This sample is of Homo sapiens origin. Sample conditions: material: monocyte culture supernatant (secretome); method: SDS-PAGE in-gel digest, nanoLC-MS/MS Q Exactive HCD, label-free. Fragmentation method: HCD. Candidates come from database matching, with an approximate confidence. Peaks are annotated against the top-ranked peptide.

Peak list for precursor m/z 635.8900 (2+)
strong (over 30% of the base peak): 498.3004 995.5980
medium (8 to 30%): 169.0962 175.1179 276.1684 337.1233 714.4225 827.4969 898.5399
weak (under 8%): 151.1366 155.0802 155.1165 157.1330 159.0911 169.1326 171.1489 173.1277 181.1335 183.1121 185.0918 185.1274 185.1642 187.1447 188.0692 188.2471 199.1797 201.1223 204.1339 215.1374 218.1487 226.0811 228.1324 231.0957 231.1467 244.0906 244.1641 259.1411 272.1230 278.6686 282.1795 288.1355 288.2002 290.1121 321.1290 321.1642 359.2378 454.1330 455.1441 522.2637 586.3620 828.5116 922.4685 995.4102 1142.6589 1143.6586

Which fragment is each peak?
157.1330,int AI-28
169.0962,int PA
175.1179,y1
185.1274,int AI
228.1324,int NL
259.1411,b2-17
276.1684,b2
282.1795,int PAI
288.2002,y2
359.2378,y3
498.3004,y9^2
586.3620,y5
714.4225,y6
827.4969,y7
898.5399,y8
995.5980,y9
1142.6589,y10
1143.6586,y10 M+1

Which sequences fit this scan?
KFPAIQNLALR
Estimated confidence: 0.90

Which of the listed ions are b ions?
b2.

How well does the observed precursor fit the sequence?
By calculation the m/z is 635.8851, which means an error of +7.6 ppm.